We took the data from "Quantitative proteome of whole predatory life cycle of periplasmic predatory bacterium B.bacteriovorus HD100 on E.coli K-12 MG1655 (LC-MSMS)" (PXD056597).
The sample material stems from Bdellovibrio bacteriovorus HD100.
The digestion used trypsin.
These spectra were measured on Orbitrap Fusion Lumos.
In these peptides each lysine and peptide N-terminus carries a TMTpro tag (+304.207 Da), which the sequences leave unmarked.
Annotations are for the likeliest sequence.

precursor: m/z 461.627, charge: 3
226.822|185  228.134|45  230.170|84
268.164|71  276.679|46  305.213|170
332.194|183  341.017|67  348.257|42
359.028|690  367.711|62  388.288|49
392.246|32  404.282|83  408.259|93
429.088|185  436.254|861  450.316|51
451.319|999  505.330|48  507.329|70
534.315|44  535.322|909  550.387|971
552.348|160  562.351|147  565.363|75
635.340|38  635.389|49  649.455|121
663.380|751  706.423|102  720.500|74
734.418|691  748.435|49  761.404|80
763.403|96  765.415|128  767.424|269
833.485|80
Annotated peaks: y1 451.319, y2 550.387, y3 649.455, b1 436.254, b2 535.322, b3 663.380, b4 734.418, b5 833.485, a1 408.259, a2 507.329, a3 635.389, a4 706.423, int VQ 228.134, intact tag 305.213
Peptide: MVQAVVK
Est. probability: 99%
Modified residues: only the fixed ones | Calculated monoisotopic mass: 1381.8612 Da | Matched intensity: 66% | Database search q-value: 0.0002